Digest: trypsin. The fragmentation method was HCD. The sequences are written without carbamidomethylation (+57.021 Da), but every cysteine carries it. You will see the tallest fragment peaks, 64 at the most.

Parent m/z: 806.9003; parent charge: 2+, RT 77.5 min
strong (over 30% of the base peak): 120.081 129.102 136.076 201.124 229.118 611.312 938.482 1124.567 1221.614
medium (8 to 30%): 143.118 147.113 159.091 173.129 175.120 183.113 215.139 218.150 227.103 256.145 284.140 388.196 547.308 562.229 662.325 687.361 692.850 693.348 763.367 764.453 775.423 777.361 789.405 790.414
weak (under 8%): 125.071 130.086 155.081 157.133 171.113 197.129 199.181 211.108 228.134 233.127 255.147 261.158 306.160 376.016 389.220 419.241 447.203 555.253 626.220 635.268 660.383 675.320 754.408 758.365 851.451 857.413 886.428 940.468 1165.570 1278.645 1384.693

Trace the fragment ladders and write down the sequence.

The precursor at m/z 806.9003 with charge 2+ has a neutral mass of 1611.786 Da.

y series, C-terminal end first, starting from the mass of water plus a proton (19.018):
y1 147.113: +128.095 = K
y2 218.150: +71.037 = A
y ion 547.308: +329.158 = a stretch of undetermined residues
y ion 660.383: +113.075 = L/I
y ion 775.423: +115.040 = a gap consistent with D
y ion 938.482: +163.059 = Y
y ion 1124.567: +186.085 = W
y ion 1221.614: +97.047 = P
y ion 1384.693: +163.079 = Y
From the final y ion to the full peptide (MH+): 228.10 = a gap that could be D + L/I, or E + V, or M + P, or N + N

b series read N-terminus first; origin at a proton (1.007):
b2 229.118: +228.111 = a gap that could be D + L/I, or E + V, or M + P
b ion 675.320: +446.202 = a stretch of undetermined residues

These steps get as far as (228.111 Da)YPWY(115.040 Da)L(329.158 Da)AK, leaving the gaps open. Read L as L or I.

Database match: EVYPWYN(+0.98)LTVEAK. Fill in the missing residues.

EV weighs 228.111, for the gap of 228.111.
N(+0.98) weighs 115.027, for the gap of 115.040.
TVE weighs 329.159, for the gap of 329.158.
The peptide's calculated mass is 1611.782 Da.

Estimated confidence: 99%
Fragment ions: y1-H2O = 129.102 | y1-NH3 = 130.086 | imm Y = 136.076 | y1 = 147.113 | imm W = 159.091 | internal-LT-H2O = 197.129 | a2 = 201.124 | b2-H2O = 211.108 | internal-LT = 215.139 | y2 = 218.150 | b2 = 229.118 | internal-PW-CO = 256.145 | internal-PW = 284.140 | internal-YPW = 447.203 | y5 = 547.308 | internal-PWYN(+0.98) = 562.229 | y10(2+) = 611.312 | y6 = 660.383 | b5 = 675.320 | y11(2+) = 692.850 | y11(2+) isotope = 693.348 | y7 = 775.423 | y8 = 938.482 | y9 = 1124.567 | y10 = 1221.614 | y11 = 1384.693